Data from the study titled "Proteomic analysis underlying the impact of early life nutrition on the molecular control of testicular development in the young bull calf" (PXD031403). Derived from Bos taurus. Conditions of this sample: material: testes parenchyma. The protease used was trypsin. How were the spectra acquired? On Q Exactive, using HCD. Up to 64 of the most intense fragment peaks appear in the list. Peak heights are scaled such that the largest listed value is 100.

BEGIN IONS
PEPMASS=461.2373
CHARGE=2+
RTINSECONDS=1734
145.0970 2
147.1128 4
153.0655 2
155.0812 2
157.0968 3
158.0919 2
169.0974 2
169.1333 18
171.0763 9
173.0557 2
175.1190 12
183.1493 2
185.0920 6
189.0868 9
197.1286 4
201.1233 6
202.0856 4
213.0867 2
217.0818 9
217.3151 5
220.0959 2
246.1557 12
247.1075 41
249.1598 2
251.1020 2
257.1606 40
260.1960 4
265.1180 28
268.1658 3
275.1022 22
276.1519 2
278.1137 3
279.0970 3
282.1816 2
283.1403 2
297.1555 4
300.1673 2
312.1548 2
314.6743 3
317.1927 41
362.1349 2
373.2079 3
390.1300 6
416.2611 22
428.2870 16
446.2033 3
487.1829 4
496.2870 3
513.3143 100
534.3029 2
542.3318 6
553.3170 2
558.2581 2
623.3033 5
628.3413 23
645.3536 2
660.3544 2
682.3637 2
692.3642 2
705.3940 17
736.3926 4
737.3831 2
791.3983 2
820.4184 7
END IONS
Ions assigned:
mz,ion
147.1128,y1 +K
260.1960,y2 +L
428.2870,y4 +PA
542.3318,y5 +N
705.3940,y6 +Y
820.4184,y7 +D
217.0818,b2 +TD
362.1349,b3-H2O
189.0868,a2
Putative peptide: TDYNPALK (confidence 90%)
Modified residues: none | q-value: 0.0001 | Order not fixed by the main ion series: P5-A6